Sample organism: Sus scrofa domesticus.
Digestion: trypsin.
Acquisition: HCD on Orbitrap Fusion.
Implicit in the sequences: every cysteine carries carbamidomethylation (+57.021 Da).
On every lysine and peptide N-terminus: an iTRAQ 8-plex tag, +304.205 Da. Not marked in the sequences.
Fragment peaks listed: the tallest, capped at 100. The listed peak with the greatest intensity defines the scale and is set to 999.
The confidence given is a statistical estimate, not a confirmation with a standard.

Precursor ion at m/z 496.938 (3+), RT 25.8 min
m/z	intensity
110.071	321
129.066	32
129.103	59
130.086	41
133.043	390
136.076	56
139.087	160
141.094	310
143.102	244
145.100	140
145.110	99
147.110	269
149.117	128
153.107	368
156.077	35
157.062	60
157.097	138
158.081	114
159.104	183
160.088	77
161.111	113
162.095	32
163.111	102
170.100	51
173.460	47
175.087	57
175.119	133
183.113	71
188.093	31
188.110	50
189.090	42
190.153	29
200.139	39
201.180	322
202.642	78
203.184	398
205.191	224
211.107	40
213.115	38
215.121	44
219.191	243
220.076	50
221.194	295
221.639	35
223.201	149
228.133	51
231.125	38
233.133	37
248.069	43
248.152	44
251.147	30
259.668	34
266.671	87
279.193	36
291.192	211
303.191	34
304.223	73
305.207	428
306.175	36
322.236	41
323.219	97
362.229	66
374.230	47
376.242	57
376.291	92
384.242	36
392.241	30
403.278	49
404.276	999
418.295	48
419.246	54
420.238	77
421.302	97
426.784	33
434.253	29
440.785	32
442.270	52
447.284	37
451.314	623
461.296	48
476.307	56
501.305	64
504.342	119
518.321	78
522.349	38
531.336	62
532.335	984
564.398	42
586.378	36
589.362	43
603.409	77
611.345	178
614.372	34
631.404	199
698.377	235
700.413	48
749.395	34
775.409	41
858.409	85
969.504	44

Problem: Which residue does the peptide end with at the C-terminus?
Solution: Lysine [K].

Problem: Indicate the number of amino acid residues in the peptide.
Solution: The peptide is 7 residues long.

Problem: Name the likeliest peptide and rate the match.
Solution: VQVCSCK [confident]

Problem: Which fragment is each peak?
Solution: 451.31 y1 | 611.35 y2 | 306.18 y2++ | 698.38 y3 | 858.41 y4 | 404.28 b1 | 532.34 b2 | 631.40 b3 | 614.37 b3-NH3 | 504.34 a2 | 603.41 a3 | 133.04 imm C(cam)